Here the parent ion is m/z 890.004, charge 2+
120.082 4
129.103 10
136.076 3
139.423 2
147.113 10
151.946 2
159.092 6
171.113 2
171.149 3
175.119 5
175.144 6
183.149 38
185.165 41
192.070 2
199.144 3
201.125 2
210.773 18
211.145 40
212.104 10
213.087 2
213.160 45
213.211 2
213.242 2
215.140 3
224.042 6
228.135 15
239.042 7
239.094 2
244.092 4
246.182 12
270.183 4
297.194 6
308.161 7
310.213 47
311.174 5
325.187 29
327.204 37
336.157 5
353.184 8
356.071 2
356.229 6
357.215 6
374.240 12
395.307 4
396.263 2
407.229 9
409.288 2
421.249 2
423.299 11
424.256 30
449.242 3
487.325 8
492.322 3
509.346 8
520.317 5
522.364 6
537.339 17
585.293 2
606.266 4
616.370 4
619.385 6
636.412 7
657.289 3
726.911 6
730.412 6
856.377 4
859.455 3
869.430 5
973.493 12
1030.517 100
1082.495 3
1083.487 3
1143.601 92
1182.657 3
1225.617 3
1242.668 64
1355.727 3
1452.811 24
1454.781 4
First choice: no confident match
Neutral mass: 1777.993 Da

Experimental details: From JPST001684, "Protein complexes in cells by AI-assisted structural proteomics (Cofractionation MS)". The origin of the sample is Bacillus subtilis subsp. subtilis str. 168. Sample conditions: strain: 168. Enzyme used for proteolysis: trypsin. Acquisition was done on Q Exactive.